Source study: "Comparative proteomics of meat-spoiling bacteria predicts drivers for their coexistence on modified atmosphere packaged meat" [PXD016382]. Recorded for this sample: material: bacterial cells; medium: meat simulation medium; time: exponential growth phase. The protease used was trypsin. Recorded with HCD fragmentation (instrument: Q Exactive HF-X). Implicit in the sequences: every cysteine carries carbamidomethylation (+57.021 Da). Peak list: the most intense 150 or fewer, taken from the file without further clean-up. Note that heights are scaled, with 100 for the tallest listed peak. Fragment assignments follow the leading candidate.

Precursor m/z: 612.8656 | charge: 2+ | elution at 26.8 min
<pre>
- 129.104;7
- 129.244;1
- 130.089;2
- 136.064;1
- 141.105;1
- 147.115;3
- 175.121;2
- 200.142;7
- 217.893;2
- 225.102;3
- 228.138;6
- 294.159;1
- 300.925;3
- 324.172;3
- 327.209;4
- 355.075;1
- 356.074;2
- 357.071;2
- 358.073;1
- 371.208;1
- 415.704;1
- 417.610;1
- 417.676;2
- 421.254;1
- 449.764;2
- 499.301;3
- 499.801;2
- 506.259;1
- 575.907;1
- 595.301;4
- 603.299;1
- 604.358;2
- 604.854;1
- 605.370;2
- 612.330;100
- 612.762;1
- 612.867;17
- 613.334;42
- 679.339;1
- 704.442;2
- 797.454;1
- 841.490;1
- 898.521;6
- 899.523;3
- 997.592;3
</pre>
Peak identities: y(1)+ +K 147.115; y(6)+ 605.370; y(7)+ +V 704.442; y(8)++ +H 421.254; y(9)+ +G 898.521; y(9)++ 449.764; y(10)+ +V 997.592; y(10)++ 499.301; b(2)+ +NL 228.138; b(3)+ +V 327.209; y(1)-H2O+ 129.104; y(1)-NH3+ 130.089; a(2)+ 200.142; precursor-NH3++ 604.358; precursor++ 612.867; internal-VGH 294.159; y(10)++ M+1 499.801; y(9)+ M+1 899.523
Proposed sequence: NLVGHVTGATKK (99%)
Mods: none; Formula: C53H93N17O16; Bonds covered: 6 of 11; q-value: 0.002; Order taken from the database: N1-L2, T7-K11